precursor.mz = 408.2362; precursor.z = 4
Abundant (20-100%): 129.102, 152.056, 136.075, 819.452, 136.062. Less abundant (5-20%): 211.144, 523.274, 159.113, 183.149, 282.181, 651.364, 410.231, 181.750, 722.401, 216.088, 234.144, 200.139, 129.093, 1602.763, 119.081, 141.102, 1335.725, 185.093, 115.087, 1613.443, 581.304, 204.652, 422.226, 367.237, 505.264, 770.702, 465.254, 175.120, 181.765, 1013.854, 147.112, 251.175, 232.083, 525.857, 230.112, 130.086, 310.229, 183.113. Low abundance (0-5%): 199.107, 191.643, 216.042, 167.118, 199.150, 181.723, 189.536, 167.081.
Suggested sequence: AKPLATTQPAKTSTSK [0.99]
PTMs: none; Molecular formula: C70H124N20O24; Theoretical neutral mass: 1628.9097 Da; Precursor mass error: +3.6 ppm; Backbone bonds with an ion: 8 of 15; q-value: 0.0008; Source protein: Microtubule-associated protein 4 (Map4, P27546); Order not shown by the fragments: A1-K2, P3-Q8, S13-T14
Peaks accounted for: y1 at 147.112 | y2 at 234.144 | y4 at 422.226 | y5 at 523.274 | y6 at 651.364 | y7 at 722.401 | y8 at 819.452 | y8^2 at 410.231 | b2 at 200.139 | y1-18 at 129.102 | y1-17 at 130.086 | y5-18 at 505.264 | y9-18^2 at 465.254 | b2-17 at 183.113 | int PLA at 282.181

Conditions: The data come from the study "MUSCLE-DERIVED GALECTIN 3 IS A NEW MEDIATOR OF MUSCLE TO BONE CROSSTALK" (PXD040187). Source organism: Mus musculus. Peptides were produced with trypsin as the protease. The mass spectrometer used for acquisition was Q Exactive.